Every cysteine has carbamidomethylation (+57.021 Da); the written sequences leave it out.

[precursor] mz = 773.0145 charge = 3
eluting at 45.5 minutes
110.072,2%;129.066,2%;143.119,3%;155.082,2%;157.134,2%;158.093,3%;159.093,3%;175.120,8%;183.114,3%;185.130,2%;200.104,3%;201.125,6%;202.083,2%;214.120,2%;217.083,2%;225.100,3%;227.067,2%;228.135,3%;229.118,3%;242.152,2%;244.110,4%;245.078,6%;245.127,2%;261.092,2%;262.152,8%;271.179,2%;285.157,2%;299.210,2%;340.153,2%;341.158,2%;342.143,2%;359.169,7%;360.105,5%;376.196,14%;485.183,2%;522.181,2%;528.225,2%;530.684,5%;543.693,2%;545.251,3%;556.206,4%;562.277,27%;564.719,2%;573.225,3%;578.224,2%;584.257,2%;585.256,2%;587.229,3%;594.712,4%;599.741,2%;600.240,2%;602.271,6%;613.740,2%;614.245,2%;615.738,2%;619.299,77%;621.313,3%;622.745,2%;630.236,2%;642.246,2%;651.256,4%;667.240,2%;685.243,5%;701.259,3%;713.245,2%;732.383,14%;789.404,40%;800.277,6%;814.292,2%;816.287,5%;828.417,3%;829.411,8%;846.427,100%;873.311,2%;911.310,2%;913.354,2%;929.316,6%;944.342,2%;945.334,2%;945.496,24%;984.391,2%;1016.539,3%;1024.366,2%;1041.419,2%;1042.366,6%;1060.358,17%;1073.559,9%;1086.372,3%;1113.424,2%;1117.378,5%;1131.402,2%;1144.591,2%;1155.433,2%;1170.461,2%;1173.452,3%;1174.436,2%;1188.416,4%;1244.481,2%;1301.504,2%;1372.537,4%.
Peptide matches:
1) MESHSEDEDLAGAVGGLGWNSR | 99%
Calculated monoisotopic mass: 2316.0077 Da | Mass error: +6.0 ppm | Backbone bonds with an ion: 18 of 21 | Source protein: Protein HEXIM2 (HEXIM2, Q96MH2) | Protein positions: 49-70 | Precursor neutral mass: 2316.022 Da | Order not shown by the fragments: M1-E2, S3-H4, S5-E6
Interpreted peaks:
110.072	imm(H)
129.066	int(AG)
157.134	int(LA-CO)
158.093	y1-NH3
159.093	imm(W)
175.120	y1
185.130	int(LA)
200.104	int(AGA)
201.125	int(DL-CO)
202.083	int(NS)
214.120	int(VGG)
217.083	int(ES)
225.100	int(SH)
227.067	int(ED-H2O)
228.135	int(GAV)
229.118	int(DL)
242.152	int(LAG)
244.110	int(GW)
245.078	int(ED)
245.127	y2-NH3
261.092	b2
262.152	y2
285.157	int(GAVG)
359.169	y3-NH3
360.105	int(DED)
376.196	y3
485.183	b4
530.684	b9 2+
545.251	y4-NH3
562.277	y4
578.224	b10-H2O 2+
587.229	b10 2+
602.271	y5-NH3
613.740	b11-H2O 2+
614.245	b11-H2O 2+ isotope
619.299	y5
622.745	b11 2+
642.246	b12-H2O 2+
651.256	b12 2+
701.259	b6
732.383	y6
789.404	y7
816.287	b7
828.417	y8-H2O
846.427	y8
945.334	b8
945.496	y9
1016.539	y10
1060.358	b9
1073.559	y11
1144.591	y12
1155.433	b10-H2O
1173.452	b10
1244.481	b11
1301.504	b12
1372.537	b13

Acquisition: The biological material was derived from Homo sapiens. Peptides were generated by digestion with trypsin. The technique used to fragment the peptides was HCD.